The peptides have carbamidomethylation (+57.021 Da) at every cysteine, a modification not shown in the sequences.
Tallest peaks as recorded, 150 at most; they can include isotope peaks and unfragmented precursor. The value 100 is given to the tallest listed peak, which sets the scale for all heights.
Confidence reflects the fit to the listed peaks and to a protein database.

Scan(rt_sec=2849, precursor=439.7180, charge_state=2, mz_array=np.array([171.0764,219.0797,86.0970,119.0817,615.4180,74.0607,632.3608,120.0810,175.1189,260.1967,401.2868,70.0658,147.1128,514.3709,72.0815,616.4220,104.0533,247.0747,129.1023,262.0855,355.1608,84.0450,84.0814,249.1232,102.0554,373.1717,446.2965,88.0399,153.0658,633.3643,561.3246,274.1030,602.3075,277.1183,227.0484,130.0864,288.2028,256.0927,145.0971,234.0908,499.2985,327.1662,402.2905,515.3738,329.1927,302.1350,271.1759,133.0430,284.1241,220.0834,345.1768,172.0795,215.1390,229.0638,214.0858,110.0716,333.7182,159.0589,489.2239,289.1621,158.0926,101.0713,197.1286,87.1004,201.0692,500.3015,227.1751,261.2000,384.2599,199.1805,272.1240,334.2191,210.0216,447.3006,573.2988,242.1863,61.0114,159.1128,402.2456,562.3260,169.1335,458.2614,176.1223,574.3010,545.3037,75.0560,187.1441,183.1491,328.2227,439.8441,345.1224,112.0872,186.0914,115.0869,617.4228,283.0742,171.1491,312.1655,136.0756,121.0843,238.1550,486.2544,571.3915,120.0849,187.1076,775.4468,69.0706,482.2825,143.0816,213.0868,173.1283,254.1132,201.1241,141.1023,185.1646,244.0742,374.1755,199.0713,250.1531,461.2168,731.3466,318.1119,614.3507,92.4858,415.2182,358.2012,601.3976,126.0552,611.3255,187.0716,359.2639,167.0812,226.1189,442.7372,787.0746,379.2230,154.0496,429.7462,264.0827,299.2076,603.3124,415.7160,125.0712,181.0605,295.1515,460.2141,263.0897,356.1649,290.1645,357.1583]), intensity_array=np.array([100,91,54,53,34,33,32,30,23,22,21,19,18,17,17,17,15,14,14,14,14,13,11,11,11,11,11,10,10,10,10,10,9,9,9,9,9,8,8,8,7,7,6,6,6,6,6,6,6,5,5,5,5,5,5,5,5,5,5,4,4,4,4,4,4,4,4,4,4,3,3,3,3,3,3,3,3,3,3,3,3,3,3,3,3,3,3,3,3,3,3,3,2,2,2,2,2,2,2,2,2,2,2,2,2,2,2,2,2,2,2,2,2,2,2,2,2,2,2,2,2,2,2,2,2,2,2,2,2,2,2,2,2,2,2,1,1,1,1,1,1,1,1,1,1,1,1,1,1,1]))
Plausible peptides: {"DMADSVIK": "99%"}
Modifications: none | Formula: C36H63N9O14S | Intensity explained: 36% | Cleavages seen: 6 of 7
Fragment annotation:
72.0815,imm V
84.0814,imm K-NH3
86.0970,imm L/I
87.1004,imm L/I isotope
88.0399,a1
104.0533,imm M
129.1023,y1-H2O
130.0864,y1-NH3
147.1128,y1
215.1390,y4-NH3++
219.0797,a2
220.0834,a2 isotope
229.0638,b2-H2O
242.1863,y2-H2O
247.0747,b2
256.0927,internal-ADS-H2O
260.1967,y2
261.2000,y2 isotope
274.1030,internal-ADS
284.1241,internal-DSV-H2O
302.1350,internal-DSV
318.1119,b3
359.2639,y3
373.1717,internal-ADSV
374.1755,internal-ADSV isotope
415.2182,internal-DSVI
446.2965,y4
447.3006,y4 isotope
561.3246,y5
562.3260,y5 isotope
614.3507,y6-H2O
632.3608,y6
633.3643,y6 isotope

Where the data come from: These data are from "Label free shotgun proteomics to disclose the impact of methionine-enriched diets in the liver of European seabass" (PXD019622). The sample was taken from Dicentrarchus labrax. The sample: material: liver; time: 85 days of feeding. Protein cleavage by trypsin. MS instrument: Q Exactive.